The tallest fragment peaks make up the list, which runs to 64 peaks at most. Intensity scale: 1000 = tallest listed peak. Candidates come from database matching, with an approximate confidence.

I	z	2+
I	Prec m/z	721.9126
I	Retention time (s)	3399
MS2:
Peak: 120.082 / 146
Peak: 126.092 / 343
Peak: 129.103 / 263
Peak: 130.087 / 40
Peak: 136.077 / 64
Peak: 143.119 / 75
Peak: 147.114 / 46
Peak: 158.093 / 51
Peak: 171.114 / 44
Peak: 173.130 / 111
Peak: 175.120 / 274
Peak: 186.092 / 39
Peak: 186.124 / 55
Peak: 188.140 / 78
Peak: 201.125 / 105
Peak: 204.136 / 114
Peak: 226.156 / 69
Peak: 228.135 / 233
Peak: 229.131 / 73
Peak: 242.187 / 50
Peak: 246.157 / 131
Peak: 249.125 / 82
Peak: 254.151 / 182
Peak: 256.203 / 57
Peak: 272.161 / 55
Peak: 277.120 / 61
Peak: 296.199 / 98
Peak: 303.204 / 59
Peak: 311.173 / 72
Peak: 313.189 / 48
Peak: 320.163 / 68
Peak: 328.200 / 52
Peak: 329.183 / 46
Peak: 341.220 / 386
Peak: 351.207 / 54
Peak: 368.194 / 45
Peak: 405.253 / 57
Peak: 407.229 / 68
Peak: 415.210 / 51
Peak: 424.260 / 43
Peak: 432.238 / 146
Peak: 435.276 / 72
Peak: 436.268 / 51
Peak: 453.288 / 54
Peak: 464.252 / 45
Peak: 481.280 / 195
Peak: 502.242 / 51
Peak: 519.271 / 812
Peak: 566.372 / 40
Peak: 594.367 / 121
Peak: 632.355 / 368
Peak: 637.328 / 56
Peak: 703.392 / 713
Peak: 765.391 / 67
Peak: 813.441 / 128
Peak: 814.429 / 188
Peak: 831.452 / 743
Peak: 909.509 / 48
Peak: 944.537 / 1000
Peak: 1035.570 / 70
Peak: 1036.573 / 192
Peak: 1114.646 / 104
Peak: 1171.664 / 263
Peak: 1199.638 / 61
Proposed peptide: GTLGK(ac)LQAISWAR
Chance of being right: 99%
Elemental formula: C65H107N19O18; Monoisotopic mass: 1441.8041 Da; Mass error: +4.5 ppm; Share of listed intensity explained: 75%; Taxon: Homo sapiens; Precursor neutral mass: 1441.811 Da
Peak annotations: y1 175.12; y2 246.16; y3 432.24; y4 519.27; y5 632.36; y6 703.39; y7 831.45; y8 944.54; y9 1114.65; y10 1171.66; b3 272.16; b4 329.18; y1-NH3 158.09; y2-NH3 229.13; y3-NH3 415.21; y4-NH3 502.24; y7-H2O 813.44; y7-NH3 814.43; y7-H2O++ 407.23; b3-H2O 254.15; b4-H2O 311.17; b5-H2O 481.28; b6-H2O 594.37; LG internal 171.11; IS-CO internal 173.13; IS internal 201.13; GK(ac) internal 228.14; LQA internal 313.19; LGK(ac) internal 341.22; K(ac)-NH3 immonium 126.09; K(ac) immonium 143.12

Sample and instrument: The material is from Homo sapiens. Enzyme used for proteolysis: trypsin. The experiment used HCD for fragmentation.